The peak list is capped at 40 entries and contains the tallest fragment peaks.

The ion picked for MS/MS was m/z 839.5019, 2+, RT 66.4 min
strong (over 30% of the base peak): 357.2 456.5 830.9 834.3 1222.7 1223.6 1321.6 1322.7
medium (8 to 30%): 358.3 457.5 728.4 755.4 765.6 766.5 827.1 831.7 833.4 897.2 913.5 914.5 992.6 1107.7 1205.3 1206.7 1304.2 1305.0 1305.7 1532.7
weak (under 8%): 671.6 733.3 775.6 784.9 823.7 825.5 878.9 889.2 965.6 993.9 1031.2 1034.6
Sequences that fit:
  VNMILDNLPLVVPIK	secure
PTMs: none
Monoisotopic mass: 1676.9899 Da
Mass error: -0.4 ppm
Cleavages seen: 6 of 14
Precursor neutral mass: 1676.989 Da
Annotated peaks:
357.2  y3
358.3  y3+i
456.5  y4
457.5  y4+i
733.3  y13²⁺
765.6  y7
766.5  y7+i
830.9  precursor-H2O²⁺
913.5  b8
914.5  b8+i
992.6  y9
1107.7  y10
1222.7  b11
1223.6  b11+i
1321.6  b12
1322.7  b12+i

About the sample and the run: Sample conditions: organism: Glycine max. The proteins underwent trypsin digestion. Source instrument: LTQ Orbitrap. Expect fragment mass errors of up to 0.5 m/z.